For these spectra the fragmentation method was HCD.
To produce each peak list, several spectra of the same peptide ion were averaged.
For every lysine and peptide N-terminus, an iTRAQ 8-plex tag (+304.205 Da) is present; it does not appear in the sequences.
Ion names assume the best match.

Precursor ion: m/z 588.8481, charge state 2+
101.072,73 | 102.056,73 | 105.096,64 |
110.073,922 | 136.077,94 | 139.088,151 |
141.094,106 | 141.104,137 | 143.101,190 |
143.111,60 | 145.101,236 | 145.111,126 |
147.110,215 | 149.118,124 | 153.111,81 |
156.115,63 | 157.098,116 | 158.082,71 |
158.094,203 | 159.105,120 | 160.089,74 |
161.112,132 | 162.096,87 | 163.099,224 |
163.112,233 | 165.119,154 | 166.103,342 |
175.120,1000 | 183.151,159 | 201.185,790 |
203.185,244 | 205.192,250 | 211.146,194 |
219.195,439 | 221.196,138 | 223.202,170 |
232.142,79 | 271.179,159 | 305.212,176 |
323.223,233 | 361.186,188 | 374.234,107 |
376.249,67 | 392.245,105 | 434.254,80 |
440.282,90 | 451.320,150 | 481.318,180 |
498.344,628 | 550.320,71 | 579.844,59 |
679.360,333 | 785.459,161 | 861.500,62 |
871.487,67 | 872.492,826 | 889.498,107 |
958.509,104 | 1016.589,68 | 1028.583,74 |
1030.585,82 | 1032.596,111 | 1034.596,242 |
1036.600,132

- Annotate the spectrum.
  y1 175.12, y4 498.34, y7 785.46, b1 392.25, b3 550.32, b4 679.36, b6 889.50, y1-NH3 158.09, y2-NH3 271.18, y4-NH3 481.32, b6-H2O 871.49, a6 861.50, p-H2O++ 579.84, imm(E) 102.06, whole tag 305.21

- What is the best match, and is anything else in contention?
  1. SGTEPLIR - 0.99

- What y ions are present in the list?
  y1, y4 and y7.

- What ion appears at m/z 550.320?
  At m/z 550.320: b3, corresponding to the first 3 residues (SGT), charge 1+.

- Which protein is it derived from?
  Phosphoglucosamine mutase (glmM, P31120), residues 413 to 420.

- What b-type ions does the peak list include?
  b1, b3, b4 and b6.